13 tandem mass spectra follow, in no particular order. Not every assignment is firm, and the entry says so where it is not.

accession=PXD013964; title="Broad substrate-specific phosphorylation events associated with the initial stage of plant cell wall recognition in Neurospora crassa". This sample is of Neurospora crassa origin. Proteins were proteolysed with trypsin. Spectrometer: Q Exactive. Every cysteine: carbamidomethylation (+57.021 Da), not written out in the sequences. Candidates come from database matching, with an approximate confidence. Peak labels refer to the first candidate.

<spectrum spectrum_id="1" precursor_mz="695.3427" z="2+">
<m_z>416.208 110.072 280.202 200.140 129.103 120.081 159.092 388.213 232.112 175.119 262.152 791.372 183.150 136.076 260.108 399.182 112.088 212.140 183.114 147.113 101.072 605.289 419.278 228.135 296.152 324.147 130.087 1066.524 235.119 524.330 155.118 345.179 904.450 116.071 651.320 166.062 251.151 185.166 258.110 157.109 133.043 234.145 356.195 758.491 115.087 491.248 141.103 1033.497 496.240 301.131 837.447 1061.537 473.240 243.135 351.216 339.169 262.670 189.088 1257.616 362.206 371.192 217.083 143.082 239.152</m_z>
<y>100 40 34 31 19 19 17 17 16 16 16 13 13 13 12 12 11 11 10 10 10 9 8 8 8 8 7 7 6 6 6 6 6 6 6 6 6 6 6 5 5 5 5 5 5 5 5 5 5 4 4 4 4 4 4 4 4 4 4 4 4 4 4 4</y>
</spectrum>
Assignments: 147.113: y1; 234.145: y2; 362.206: y3; 491.248: y4; 605.289: y5; 791.372: y6; 904.450: y7; 1033.497: y8; 228.135: b2; 356.195: b3; 129.103: y1-H2O; 130.087: y1-NH3; 345.179: y3-NH3; 473.240: y4-H2O; 1257.616: y10-NH3; 339.169: b3-NH3; 200.140: a2; 371.192: internal LQE; 101.072: immonium Q; 159.092: immonium W
Sequences that fit: {"NLQELWNEQSK picked at isotope +1": "99%"}
Intensity explained: 26%

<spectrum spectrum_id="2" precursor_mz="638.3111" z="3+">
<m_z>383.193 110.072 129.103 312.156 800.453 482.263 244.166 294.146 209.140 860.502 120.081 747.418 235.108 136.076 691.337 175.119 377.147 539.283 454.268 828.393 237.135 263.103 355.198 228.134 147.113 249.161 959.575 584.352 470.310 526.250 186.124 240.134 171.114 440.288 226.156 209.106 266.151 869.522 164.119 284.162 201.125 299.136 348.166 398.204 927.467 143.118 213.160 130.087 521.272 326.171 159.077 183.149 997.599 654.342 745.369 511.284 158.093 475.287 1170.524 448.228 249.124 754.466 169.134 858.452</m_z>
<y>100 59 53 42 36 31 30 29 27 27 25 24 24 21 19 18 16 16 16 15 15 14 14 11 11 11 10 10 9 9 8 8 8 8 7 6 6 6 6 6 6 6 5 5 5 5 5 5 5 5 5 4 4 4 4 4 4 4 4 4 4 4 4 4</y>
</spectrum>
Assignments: 175.119: y1; 448.228: y4; 691.337: y6; 828.393: y7; 927.467: y8; 1170.524: y10; 237.135: b2; 158.093: y1-NH3; 348.166: b3-H2O; 209.140: a2; 110.072: immonium H; 120.081: immonium F
Sequences that fit: {"HVETFKDQVHGWMAAR picked at isotope +1": "65%", "HVETFKDQ[+0.9840]VHGWMAAR": "10%"}
Deamidation and a 13C precursor both add about 1 Da.

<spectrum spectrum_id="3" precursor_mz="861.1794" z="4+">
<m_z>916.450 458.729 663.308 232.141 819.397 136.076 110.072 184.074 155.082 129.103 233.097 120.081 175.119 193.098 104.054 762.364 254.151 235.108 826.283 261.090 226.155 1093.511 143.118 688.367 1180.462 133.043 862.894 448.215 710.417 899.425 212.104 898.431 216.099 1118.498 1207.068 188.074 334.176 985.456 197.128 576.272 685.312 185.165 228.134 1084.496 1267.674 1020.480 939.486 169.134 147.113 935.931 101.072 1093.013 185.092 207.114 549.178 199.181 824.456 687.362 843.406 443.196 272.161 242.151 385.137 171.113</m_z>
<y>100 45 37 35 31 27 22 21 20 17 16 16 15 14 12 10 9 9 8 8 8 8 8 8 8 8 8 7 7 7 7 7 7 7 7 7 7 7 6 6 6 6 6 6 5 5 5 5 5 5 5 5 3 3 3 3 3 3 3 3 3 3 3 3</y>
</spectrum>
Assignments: 175.119: y1; 232.141: y2; 448.215: y4; 576.272: y5; 663.308: y6; 762.364: y7; 819.397: y8; 916.450: y9; 458.729: y9(2+); 261.090: b2; 549.178: b5; 826.283: b7; 1180.462: b10; 935.931: b16(2+); 985.456: b17(2+); 1093.013: b19(2+); 216.099: y4-NH3(2+); 898.431: y9-H2O; 899.425: y9-NH3; 1020.480: b18-NH3(2+); 1084.496: b19-NH3(2+); 233.097: a2; 155.082: internal PG; 169.134: internal PV-CO; 197.128: internal PV; 226.155: internal PK; 228.134: internal IN; 242.151: internal QI; 254.151: internal PGV; 334.176: internal FVS; 101.072: immonium Q; 104.054: immonium M; 110.072: immonium H; 120.081: immonium F; 133.043: immonium C(cam); 136.076: immonium Y; 1093.511: b19(2+)+i
Sequences that fit: {"MECGANYPKEPPVIHFVSQINLPGVSQTDGR picked at isotope +1": "70%", "MECGANYPKEPPVIHFVSQIN[+0.9840]LPGVSQTDGR": "25%", "MECGANYPKEPPVIHFVSQ[+0.9840]INLPGVSQTDGR": "5%"}
Deamidation and a 13C precursor both add about 1 Da.

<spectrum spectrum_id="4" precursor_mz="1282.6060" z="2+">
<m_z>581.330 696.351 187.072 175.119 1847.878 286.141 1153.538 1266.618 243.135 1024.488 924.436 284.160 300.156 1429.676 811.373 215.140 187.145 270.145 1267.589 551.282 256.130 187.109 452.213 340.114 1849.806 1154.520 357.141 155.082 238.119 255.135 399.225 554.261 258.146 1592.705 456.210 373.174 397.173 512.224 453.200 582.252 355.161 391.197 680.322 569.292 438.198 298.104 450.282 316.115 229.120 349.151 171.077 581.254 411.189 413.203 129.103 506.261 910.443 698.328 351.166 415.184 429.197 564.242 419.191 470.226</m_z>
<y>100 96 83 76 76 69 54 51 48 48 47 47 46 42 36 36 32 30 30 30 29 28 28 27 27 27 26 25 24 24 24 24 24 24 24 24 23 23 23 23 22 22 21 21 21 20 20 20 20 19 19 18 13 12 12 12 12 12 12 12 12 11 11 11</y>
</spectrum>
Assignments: 175.119: y1; 450.282: y3; 581.330: y4; 696.351: y5; 811.373: y6; 910.443: y7; 1024.488: y8; 1153.538: y9; 1266.618: y10; 1429.676: y11; 1847.878: y15; 924.436: y15(2+); 187.072: b2; 286.141: b3; 373.174: b4; 355.161: b4-H2O; 456.210: b5-H2O; 569.292: b6-H2O; 698.328: b7-H2O; 258.146: a3; 155.082: internal PG; 187.109: internal VS; 187.145: internal TL-CO; 215.140: internal TL; 229.120: internal EV; 238.119: internal PGT-H2O; 243.135: internal LE; 256.130: internal PGT; 419.191: internal PGTY
Sequences that fit: {"GEVSTLEPGTYYLENVDDMFKR picked at isotope +1": "99%"}
Intensity explained: 61%

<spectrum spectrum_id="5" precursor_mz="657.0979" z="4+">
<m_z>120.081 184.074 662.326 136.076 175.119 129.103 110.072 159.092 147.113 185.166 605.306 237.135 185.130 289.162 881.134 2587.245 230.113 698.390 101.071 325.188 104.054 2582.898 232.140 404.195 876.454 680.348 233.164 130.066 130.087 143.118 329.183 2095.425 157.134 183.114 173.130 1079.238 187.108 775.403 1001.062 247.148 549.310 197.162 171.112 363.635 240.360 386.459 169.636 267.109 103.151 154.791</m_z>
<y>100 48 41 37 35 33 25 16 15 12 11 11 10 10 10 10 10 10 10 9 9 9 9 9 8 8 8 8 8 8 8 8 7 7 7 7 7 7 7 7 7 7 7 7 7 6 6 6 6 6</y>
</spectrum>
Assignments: 175.119: y1; 232.140: y2; 605.306: y5; 662.326: y6; 775.403: y7; 876.454: y8; 230.113: b2; 329.183: b3; 698.390: b8; 101.071: immonium Q; 104.054: immonium M; 120.081: immonium F
Sequences that fit: {"TQVAAAGVLLAECLGFFTIGEMIGR picked at isotope +1": "90%"}
Intensity explained: 38%

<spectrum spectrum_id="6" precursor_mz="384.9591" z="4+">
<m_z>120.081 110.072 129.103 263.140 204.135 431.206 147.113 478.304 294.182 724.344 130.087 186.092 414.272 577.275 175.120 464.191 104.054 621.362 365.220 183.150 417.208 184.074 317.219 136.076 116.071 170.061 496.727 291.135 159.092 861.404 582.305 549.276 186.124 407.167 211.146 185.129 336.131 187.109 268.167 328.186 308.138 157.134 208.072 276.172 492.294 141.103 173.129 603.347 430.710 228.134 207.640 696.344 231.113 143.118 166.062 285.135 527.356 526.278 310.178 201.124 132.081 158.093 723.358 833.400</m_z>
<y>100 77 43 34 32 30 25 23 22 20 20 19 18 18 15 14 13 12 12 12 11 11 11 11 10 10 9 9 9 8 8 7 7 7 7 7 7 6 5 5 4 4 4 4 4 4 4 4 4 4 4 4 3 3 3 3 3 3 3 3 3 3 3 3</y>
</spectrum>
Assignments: 147.113: y1; 204.135: y2; 317.219: y3; 414.272: y4; 207.640: y4(2+); 527.356: y5; 129.103: y1-H2O; 130.087: y1-NH3; 186.124: y2-H2O; 187.109: y2-NH3; 336.131: b3-NH3; 407.167: b4-NH3; 464.191: b5-NH3; 577.275: b6-NH3; 723.358: b7-H2O; 724.344: b7-NH3; 861.404: b8-NH3; 430.710: b8-H2O(2+); 431.206: b8-NH3(2+); 496.727: b9-NH3(2+); 183.150: internal LP-CO; 211.146: internal LP; 268.167: internal PLG; 285.135: internal FH; 104.054: immonium M; 110.072: immonium H; 120.081: immonium F
Sequences that fit: {"QSHAGIFHMLPLGK picked at isotope +1": "85%"}
Intensity explained: 63%

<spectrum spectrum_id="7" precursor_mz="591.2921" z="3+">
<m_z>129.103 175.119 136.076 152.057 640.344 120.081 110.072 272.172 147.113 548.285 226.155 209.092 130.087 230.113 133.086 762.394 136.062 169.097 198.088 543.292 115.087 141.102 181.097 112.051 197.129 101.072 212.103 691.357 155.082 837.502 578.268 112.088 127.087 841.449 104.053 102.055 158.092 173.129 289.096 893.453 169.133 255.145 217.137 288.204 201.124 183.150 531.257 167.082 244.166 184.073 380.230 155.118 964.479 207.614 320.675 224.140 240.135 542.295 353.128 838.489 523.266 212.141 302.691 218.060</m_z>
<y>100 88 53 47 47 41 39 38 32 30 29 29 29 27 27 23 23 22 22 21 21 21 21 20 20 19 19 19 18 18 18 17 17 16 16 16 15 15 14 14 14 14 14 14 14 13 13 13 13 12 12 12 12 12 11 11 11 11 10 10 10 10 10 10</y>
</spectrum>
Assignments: 175.119: y1; 272.172: y2; 543.292: y5; 640.344: y6; 320.675: y6(2+); 158.092: y1-NH3; 255.145: y2-NH3; 102.055: immonium E; 112.088: immonium R-NH3
Sequences that fit: {"GT[+79.9663]PRPDNSLLPAAEPR picked at isotope +1": "45%", "GTPRPDNS[+79.9663]LLPAAEPR picked at isotope +1": "10%"}
Localization is not certain.

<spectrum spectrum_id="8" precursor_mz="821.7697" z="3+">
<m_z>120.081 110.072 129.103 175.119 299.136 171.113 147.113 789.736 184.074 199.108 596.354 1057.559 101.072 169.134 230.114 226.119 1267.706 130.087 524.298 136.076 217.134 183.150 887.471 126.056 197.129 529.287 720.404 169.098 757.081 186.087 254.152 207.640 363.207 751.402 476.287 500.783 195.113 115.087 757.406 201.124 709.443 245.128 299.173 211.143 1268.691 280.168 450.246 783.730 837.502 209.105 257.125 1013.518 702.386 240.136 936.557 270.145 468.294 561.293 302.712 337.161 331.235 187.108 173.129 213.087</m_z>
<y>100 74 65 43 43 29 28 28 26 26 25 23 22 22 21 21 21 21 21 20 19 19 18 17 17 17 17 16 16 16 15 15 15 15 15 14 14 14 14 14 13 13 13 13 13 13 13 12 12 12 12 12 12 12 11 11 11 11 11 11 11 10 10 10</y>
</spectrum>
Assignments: 147.113: y1; 331.235: y3; 468.294: y4; 596.354: y6; 709.443: y7; 837.502: y8; 936.557: y9; 199.108: b2; 702.386: b7; 887.471: b9; 129.103: y1-H2O; 130.087: y1-NH3; 280.168: b3-H2O; 171.113: a2; 254.152: internal PVG; 299.173: internal LGQ; 337.161: internal GAHA; 101.072: immonium Q; 110.072: immonium H; 120.081: immonium F
Sequences that fit: {"TPVGSFLGQLSSLS[+79.9663]AVQLGAHAIK picked at isotope +2": "45%", "TPVGSFLGQLSS[+79.9663]LSAVQLGAHAIK picked at isotope +2": "25%", "TPVGSFLGQLS[+79.9663]SLSAVQLGAHAIK picked at isotope +2": "20%"}
Localization is not certain.

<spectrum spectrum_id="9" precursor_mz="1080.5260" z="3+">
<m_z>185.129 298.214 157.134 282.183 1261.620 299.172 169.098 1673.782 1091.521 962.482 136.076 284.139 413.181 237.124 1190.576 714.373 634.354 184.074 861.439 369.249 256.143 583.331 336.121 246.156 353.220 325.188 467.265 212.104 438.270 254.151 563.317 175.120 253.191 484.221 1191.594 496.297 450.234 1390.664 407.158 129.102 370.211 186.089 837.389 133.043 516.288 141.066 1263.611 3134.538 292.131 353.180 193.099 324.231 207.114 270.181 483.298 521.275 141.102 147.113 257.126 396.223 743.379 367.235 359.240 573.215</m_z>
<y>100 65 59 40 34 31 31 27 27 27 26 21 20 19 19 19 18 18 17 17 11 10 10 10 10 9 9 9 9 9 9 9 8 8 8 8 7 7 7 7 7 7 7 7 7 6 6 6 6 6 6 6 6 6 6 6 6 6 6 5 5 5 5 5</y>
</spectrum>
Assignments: 175.120: y1; 246.156: y2; 359.240: y3; 496.297: y4; 583.331: y5; 714.373: y6; 861.439: y7; 962.482: y8; 1091.521: y9; 1190.576: y10; 1261.620: y11; 1390.664: y12; 1673.782: y14; 185.129: b2; 298.214: b3; 369.249: b4; 483.298: b5; 563.317: b6-NH3; 634.354: b7-NH3; 157.134: a2; 141.102: internal PA-CO; 169.098: internal PA; 186.089: internal AN; 212.104: internal NP; 256.143: internal PW-CO; 282.183: internal PAL; 284.139: internal PW; 292.131: internal YAG; 299.172: internal LAN; 336.121: internal GYD; 396.223: internal LANP; 407.158: internal AGYD; 413.181: internal PWE; 484.221: internal PWEA; 573.215: internal CPWE; 133.043: immonium C(cam); 136.076: immonium Y
Sequences that fit: {"AILANPALYAGYDACPWEAVETFMSHLAR picked at isotope +2": "98%"}
Intensity explained: 78%

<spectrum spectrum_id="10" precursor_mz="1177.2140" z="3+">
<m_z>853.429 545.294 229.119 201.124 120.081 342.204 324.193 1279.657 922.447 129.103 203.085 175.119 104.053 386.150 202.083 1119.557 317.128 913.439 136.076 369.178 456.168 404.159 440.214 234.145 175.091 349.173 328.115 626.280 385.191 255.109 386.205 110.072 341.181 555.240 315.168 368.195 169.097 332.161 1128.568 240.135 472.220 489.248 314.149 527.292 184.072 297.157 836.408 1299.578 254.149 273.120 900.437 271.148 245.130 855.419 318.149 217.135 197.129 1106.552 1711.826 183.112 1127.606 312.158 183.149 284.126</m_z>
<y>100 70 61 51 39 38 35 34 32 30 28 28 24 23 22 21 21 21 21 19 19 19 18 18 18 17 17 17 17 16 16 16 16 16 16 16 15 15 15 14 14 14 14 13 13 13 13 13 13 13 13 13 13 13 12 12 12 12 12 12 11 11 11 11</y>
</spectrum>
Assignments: 175.119: y1; 853.429: y8; 203.085: b2; 317.128: b3; 404.159: b4; 836.408: y8-NH3; 922.447: y9-H3PO4; 1279.657: y12-H3PO4; 386.150: b4-H2O; 175.091: a2; 255.109: internal ANS-H2O; 273.120: internal ANS; 284.126: internal APD; 297.157: internal NSL-H2O; 315.168: internal NSL; 328.115: internal PDD; 386.205: internal ANSL; 555.240: internal PDDQV; 626.280: internal PDDQVA; 104.053: immonium M; 110.072: immonium H; 120.081: immonium F
Sequences that fit: {"MANSLAPDDQVAVVTASDLHDPFLS[+79.9663]PPGQNNAR picked at isotope +2": "60%"}

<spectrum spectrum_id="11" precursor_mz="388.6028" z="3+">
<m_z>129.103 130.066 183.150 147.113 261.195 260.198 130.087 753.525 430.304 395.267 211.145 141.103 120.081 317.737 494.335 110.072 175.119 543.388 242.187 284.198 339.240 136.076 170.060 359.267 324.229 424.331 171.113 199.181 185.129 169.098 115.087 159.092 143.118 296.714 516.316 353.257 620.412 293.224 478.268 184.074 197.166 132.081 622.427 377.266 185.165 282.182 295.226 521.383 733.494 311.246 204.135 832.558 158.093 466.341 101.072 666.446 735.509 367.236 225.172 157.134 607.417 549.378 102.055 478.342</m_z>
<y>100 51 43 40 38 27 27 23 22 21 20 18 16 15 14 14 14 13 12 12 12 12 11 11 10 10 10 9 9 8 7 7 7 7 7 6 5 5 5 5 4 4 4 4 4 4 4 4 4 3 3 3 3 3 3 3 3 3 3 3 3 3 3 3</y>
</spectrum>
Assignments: 147.113: y1; 260.198: y2; 359.267: y3; 430.304: y4; 543.388: y5; 753.525: y7; 377.266: y7(2+); 169.098: b2; 282.182: b3; 620.412: b6; 733.494: b7; 129.103: y1-H2O; 130.087: y1-NH3; 242.187: y2-H2O; 141.103: a2; 284.198: internal LAV; 324.229: internal PIL; 339.240: internal PLK; 395.267: internal PILA; 494.335: internal PILAV; 549.378: internal PLKPI; 607.417: internal PILAVI
Sequences that fit: {"APLKPILAVIK picked at isotope +1": "99%"}
Intensity explained: 50%

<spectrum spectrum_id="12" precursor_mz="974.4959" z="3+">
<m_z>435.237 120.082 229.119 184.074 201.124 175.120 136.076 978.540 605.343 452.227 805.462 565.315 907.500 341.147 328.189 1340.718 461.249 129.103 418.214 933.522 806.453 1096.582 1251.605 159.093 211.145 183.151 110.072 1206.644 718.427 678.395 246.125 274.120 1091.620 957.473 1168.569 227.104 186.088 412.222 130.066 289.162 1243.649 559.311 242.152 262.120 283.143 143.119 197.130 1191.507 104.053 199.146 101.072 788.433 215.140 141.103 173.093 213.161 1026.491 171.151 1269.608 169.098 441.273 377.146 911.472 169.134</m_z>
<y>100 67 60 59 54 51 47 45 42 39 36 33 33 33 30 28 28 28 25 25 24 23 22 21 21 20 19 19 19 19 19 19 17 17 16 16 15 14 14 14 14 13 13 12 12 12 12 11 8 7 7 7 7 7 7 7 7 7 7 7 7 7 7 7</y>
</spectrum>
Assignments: 175.120: y1; 289.162: y2; 452.227: y3; 565.315: y4; 678.395: y5; 806.453: y6; 907.500: y7; 978.540: y8; 1091.620: y9; 1206.644: y10; 229.119: b2; 911.472: b8; 1168.569: b10; 1269.608: b11; 1251.605: b11-H2O; 201.124: a2; 173.093: internal AT; 197.130: internal LT-H2O; 215.140: internal LT; 242.152: internal LQ; 101.072: immonium Q; 104.053: immonium M; 110.072: immonium H; 120.082: immonium F; 136.076: immonium Y
Sequences that fit: {"DLMLTSHLQETIAN[+0.9840]FDIATQILYNR": "50%", "DLMLTSHLQETIANFDIATQILYNR picked at isotope +1": "40%"}
Deamidation and a 13C precursor both add about 1 Da.

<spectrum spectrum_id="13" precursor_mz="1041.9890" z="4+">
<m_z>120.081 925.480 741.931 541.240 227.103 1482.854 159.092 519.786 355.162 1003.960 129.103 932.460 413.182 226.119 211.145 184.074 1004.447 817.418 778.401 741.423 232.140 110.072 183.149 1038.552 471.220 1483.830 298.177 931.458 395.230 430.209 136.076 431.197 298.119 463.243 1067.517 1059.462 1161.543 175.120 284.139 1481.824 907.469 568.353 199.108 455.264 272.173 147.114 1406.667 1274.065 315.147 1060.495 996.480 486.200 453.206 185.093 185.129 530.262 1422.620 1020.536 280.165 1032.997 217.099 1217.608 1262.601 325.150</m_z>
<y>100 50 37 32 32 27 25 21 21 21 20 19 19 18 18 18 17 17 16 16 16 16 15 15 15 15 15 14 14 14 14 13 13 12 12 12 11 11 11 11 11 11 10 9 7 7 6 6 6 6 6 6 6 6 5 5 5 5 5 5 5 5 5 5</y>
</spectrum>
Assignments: 147.114: y1; 395.230: y3; 817.418: y7; 932.460: y8; 1060.495: y10; 1161.543: y11; 1262.601: y12; 1422.620: y13; 1003.960: y18(2+); 1274.065: y22(2+); 185.093: b2; 471.220: b5; 778.401: b8; 925.480: b9; 1038.552: b10; 129.103: y1-H2O; 1059.462: y19-NH3(2+); 325.150: b4-H2O; 453.206: b5-H2O; 907.469: b9-H2O; 1020.536: b10-H2O; 183.149: internal PL-CO; 185.129: internal IA; 199.108: internal EP-CO; 211.145: internal PL; 226.119: internal QP; 227.103: internal EP; 315.147: internal WQ; 355.162: internal PQE; 413.182: internal PEW; 455.264: internal PPLF; 486.200: internal PQEM; 541.240: internal PEWQ; 568.353: internal PPLFI; 110.072: immonium H; 120.081: immonium F; 159.092: immonium W
Sequences that fit: {"SPGTQPPLFIAGSFSEPEWQPQEMVCTTGADGEHVFTK picked at isotope +2": "90%"}
Intensity explained: 64%